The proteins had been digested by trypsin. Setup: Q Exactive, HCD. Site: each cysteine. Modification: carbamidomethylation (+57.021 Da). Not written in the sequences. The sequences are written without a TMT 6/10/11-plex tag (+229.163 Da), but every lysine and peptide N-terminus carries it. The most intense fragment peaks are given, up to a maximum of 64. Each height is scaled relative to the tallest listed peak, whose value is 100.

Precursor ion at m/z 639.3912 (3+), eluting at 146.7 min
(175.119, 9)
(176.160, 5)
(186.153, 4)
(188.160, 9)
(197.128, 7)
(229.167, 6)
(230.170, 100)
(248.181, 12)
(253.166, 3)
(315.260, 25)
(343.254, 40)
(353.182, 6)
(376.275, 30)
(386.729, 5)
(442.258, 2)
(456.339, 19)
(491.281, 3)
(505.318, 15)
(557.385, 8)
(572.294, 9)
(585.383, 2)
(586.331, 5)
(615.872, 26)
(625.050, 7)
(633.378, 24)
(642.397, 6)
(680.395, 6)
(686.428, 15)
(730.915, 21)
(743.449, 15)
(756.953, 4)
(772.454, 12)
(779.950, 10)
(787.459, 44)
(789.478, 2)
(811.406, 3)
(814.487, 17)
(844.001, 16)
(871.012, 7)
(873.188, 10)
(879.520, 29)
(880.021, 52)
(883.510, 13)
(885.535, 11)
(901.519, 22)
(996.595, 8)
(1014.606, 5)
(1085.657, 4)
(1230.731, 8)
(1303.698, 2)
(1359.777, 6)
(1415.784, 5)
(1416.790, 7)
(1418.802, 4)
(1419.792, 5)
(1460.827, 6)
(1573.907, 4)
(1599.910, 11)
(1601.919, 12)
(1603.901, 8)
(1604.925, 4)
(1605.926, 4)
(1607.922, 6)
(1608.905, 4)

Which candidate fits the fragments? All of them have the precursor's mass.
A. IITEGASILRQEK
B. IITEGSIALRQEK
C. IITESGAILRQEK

A
Matched b and y ions by option: 22 for A, 20 for B and 20 for C.

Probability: 0.99
What each peak is: 376.28 y1 +K | 505.32 y2 +E | 253.17 y2^2+ | 633.38 y3 +Q | 789.48 y4 +R | 1230.73 y9 | 615.87 y9^2+ | 1359.78 y10 +E | 680.40 y10^2+ | 1460.83 y11 +T | 730.92 y11^2+ | 1573.91 y12 +I | 787.46 y12^2+ | 343.25 b1 +I | 456.34 b2 +I | 557.39 b3 +T | 686.43 b4 +E | 743.45 b5 +G | 814.49 b6 +A | 901.52 b7 +S | 1014.61 b8 +I | 642.40 b10^2+ +LR | 772.45 y4-NH3 | 386.73 y4-NH3^2+ | 885.54 y5-NH3 | 1085.66 y7-NH3 | 883.51 b7-H2O | 996.60 b8-H2O | 315.26 a1 | 230.17 whole tag